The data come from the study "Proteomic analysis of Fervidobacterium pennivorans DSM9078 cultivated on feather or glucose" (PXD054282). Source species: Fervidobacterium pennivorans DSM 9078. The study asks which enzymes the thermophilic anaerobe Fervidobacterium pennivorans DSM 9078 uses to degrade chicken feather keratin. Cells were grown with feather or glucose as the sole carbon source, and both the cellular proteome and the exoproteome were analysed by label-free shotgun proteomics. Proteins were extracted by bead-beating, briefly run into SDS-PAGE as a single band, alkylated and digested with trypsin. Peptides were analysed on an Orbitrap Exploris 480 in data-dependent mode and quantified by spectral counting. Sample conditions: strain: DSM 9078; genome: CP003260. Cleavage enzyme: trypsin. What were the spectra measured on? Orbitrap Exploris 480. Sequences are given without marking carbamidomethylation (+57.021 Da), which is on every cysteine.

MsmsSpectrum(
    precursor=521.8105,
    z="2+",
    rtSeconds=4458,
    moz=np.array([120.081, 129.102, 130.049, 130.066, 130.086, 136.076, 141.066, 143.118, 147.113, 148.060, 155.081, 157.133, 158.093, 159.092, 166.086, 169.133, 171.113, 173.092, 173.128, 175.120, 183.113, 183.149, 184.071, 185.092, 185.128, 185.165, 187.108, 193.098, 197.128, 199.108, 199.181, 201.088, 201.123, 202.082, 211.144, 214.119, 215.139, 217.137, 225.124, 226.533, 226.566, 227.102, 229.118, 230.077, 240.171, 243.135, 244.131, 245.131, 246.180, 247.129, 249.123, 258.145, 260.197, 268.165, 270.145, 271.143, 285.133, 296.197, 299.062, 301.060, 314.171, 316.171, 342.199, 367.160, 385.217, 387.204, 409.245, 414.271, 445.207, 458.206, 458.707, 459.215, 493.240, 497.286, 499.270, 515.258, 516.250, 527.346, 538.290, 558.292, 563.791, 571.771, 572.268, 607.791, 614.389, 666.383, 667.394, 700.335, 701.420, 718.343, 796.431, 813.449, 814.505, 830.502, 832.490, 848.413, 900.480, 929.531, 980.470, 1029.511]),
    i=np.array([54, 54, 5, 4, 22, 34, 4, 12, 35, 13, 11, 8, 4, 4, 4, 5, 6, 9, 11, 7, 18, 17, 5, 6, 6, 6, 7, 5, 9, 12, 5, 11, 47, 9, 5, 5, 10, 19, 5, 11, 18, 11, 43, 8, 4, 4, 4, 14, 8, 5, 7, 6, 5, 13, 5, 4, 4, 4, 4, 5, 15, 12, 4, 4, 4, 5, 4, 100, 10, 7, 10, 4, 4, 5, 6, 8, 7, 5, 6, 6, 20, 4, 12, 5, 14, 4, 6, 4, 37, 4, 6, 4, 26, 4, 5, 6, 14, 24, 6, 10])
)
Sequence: IDLSSIPGIK
Certainty: very strong, 99%
Could also be: n/a
Modified residues: none
Chemical formula: C47H83N11O15
Calculated monoisotopic mass: 1041.6070 Da
Error: -0.5 ppm
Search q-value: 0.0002
Measured neutral mass: 1041.606 Da
Order not shown by the fragments: S5-I6, P7-G8
Peak identities: 129.102 (y1-H2O), 130.086 (y1-NH3), 147.113 (y1), 201.123 (a2), 229.118 (b2), 260.197 (y2), 268.165 (IPG internal), 342.199 (b3), 414.271 (y4), 614.389 (y6), 701.420 (y7), 814.505 (y8), 929.531 (y9)